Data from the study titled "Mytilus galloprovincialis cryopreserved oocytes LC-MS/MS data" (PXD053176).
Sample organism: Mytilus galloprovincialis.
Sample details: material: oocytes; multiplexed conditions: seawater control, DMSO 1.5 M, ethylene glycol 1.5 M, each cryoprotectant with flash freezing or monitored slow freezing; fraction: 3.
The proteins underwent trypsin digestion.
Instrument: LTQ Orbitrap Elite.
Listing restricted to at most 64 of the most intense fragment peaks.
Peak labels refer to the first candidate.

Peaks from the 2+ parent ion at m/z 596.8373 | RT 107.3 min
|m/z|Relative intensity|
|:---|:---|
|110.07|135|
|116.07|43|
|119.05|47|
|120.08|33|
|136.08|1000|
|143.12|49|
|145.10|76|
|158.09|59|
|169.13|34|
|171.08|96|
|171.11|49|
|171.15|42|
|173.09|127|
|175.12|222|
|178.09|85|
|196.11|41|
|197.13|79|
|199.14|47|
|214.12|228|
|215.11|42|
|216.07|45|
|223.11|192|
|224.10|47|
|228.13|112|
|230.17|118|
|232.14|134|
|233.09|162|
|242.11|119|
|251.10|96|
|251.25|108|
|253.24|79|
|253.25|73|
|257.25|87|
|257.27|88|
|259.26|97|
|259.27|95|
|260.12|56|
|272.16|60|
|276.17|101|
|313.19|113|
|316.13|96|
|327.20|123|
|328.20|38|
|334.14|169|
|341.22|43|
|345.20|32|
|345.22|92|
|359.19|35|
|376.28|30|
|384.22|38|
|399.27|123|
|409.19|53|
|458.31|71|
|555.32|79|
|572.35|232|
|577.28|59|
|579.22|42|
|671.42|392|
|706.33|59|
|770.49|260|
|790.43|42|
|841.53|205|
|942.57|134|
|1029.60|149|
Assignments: imm Y = 136.08; int AV-CO = 143.12; int TA-CO = 145.10; y1-NH3 = 158.09; int AV = 171.11; int VV-CO = 171.15; int TA = 173.09; y1 = 175.12; int VV = 199.14; int VN = 214.12; y2-NH3 = 215.11; a2 = 223.11; int NL = 228.13; y2 = 232.14; b2-H2O = 233.09; int STA-H2O = 242.11; b2 = 251.10; int STA = 260.12; int TAV = 272.16; int VVN = 313.19; int VNL = 327.20; y3-NH3 = 328.20; b3-H2O = 334.14; int NLI = 341.22; y3 = 345.22; int STAV = 359.19; int AVVN = 384.22; y4 = 458.31; y5-NH3 = 555.32; y5 = 572.35; y6 = 671.42; y7 = 770.49; y8 = 841.53; y9 = 942.57; y10 = 1029.60
Sequences that fit:
- YSTAVVNLIGR, 0.99
Mods: none; Molecular formula: C53H89N15O16; Intensity explained: 71%; Cleavages seen: 10 of 10; Neutral mass: 1191.660 Da; Order taken from the database: none